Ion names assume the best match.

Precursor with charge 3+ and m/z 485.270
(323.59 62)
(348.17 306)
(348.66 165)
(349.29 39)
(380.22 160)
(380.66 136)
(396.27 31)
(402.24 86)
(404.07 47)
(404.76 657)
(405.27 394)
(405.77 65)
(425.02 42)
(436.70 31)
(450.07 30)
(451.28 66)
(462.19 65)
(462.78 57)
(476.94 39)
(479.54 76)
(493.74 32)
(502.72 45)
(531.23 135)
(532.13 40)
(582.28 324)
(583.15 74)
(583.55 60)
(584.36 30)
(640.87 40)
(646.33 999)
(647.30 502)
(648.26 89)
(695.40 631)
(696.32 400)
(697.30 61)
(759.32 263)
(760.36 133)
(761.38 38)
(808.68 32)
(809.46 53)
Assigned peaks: 323.59 [y5^2], 348.17 [b3^2], 380.22 [y6^2], 402.24 [y3], 404.76 [b4^2], 436.70 [y7^2], 493.74 [y8^2], 531.23 [y4], 532.13 [y4+i], 582.28 [b2], 583.15 [b2+i], 646.33 [y5], 647.30 [y5+i], 695.40 [b3], 759.32 [y6], 760.36 [y6+i]
Best candidate: [TMTpro]-YNLLDENLR
P(correct): 99%
Modified residues: a TMTpro tag on the N-terminus; Elemental formula: C58[13C]7H105N15[15N]2O20; Matched intensity: 68%; Bonds covered: 6 of 8; Observed mass: 1452.788 Da; Stretches of unproven order: N7-R9

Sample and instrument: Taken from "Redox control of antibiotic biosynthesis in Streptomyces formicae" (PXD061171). The sample was obtained from Streptomyces formicae. Recorded for this sample: material: whole-cell biomass; medium: SFM agar; time: 5 days growth. The digest was prepared with trypsin. Run on Orbitrap Eclipse, fragmented with CID. The fragment scans are low resolution (about ±0.5 m/z).